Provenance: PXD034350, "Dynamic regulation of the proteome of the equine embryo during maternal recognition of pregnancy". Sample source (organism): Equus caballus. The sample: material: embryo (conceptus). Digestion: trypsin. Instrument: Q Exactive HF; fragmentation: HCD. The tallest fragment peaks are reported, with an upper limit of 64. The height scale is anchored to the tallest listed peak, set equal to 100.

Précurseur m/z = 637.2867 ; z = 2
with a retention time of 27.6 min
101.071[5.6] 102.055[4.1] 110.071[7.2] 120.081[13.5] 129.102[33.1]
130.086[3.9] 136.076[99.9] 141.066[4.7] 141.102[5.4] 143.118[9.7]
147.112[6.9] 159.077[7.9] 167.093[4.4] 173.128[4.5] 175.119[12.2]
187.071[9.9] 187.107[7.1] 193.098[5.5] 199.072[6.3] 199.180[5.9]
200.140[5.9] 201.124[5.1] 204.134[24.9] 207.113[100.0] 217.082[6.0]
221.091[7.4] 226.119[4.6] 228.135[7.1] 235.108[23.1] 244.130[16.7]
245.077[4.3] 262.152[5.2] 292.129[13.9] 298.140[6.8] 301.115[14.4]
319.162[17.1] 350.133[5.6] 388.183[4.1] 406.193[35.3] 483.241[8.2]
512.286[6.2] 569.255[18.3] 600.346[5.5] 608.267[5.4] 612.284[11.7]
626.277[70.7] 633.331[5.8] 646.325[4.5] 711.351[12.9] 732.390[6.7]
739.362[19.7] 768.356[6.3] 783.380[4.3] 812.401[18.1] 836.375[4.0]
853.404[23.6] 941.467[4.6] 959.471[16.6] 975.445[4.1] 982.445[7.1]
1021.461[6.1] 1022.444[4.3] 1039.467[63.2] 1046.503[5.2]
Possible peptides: {"AYGENIGYSD(cam)K": "fair, 70%"}
Peak annotations:
ion	m/z
immonium E	102.055
y1-H2O	129.102
y1-NH3	130.086
immonium Y	136.076
y1	147.112
GE-CO internal	159.077
GE internal	187.071
YG-CO internal	193.098
NI-CO internal	200.140
a2	207.113
YG internal	221.091
NI internal	228.135
b2	235.108
b3	292.129
GEN internal	301.115
y2	319.162
YGE internal	350.133
y3-H2O	388.183
y3	406.193
y4	569.255
y5-H2O	608.267
y5	626.277
y6	739.362
y7-NH3	836.375
y7	853.404
y8	982.445
y9-H2O	1021.461
y9-NH3	1022.444
y9	1039.467